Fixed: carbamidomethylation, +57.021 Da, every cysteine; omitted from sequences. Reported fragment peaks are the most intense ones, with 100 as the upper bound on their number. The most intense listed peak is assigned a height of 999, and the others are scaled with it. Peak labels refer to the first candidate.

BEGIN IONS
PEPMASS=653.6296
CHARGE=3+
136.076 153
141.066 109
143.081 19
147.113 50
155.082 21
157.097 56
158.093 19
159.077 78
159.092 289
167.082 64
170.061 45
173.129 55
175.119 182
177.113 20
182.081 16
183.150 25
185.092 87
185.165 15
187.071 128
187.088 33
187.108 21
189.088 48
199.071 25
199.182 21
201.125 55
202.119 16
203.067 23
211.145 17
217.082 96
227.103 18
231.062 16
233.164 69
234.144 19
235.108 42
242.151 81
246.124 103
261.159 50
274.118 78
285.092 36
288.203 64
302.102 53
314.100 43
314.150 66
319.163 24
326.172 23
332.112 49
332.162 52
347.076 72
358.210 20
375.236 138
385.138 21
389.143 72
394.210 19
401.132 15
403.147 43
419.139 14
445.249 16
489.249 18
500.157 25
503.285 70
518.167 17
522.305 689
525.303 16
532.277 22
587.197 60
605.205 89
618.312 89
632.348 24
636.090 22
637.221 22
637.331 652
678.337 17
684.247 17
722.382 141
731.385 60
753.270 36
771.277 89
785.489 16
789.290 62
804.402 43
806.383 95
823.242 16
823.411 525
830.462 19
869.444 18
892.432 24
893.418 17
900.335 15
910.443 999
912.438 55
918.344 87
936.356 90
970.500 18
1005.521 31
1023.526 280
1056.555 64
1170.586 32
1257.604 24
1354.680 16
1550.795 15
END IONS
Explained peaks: y1 +R = 175.119 | y2 +L = 288.203 | y3 +S = 375.236 | y4 +F = 522.305 | y5 +D = 637.331 | y6 +W = 823.411 | y7 +S = 910.443 | y8 +L = 1023.526 | y9 +F = 1170.586 | y11 +PS = 1354.680 | b2 +AD = 187.071 | b3 +D = 302.102 | b4 +T = 403.147 | b5 +D = 518.167 | b6 +S = 605.205 | b8 +PS = 789.290 | b9 +F = 936.356 | y1-NH3 = 158.093 | y3-NH3 = 358.210 | y6-NH3 = 806.383 | y7-H2O = 892.432 | y7-NH3 = 893.418 | y8-H2O = 1005.521 | b4-H2O = 385.138 | b5-H2O = 500.157 | b6-H2O = 587.197 | b7-H2O = 684.247 | b8-H2O = 771.277 | b9-H2O = 918.344 | a2 = 159.077 | int. SP-CO = 157.097 | int. SP-H2O = 167.082 | int. LS-CO = 173.129 | int. SP = 185.092 | int. DT-CO = 189.088 | int. DT-H2O = 199.071 | int. LS = 201.125 | int. DS = 203.067 | int. DT = 217.082 | int. DD = 231.062 | int. FL-CO = 233.164 | int. SF = 235.108 | int. SW-CO = 246.124 | int. FL = 261.159 | int. SW = 274.118 | int. PSF-H2O = 314.150 | int. PSF = 332.162 | int. SWD = 389.143 | int. DTDS = 419.139 | int. PSFLS = 532.277 | W immonium = 159.092
Rank 1: ADDTDSPSFLSWDFSLR
Posterior probability: 99%
Chemical formula: C87H123N21O31
Calculated mass: 1957.8694 Da
Mass error: -1.2 ppm
Matched intensity: 77%
Cleavages seen: 14 of 16
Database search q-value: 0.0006
Source protein: Biotin carboxylase (SMACR_09567, A0A8S8ZG96)
Taxon: Sordaria macrospora
Measured neutral mass: 1957.867 Da
Specificity: one end was not made by the enzyme

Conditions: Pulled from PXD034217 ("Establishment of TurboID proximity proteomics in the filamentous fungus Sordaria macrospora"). The sample under study is from Sordaria macrospora. Mycelium ground in liquid nitrogen, lysed, SDS-denatured; biotinylated proteins enriched on Strep-Tactin Sepharose, short SDS-PAGE, in-gel trypsin digest, C18 StageTips; nanoLC C18 50 cm, Q Exactive HF, HCD, label-free quantification (MaxQuant). Recorded for this sample: material: mycelium; medium: Sordaria Westergaard's medium with 50 nM biotin and 40 mg/L arginine; time: 4 days growth; treatment: biotin boost 10 µM, 30 min; extract: biotin affinity purification (Strep-Tactin). Digested with trypsin. For these measurements the instrument was Q Exactive HF. Where isotope peaks gave a fragment's charge, it was converted to its singly charged m/z.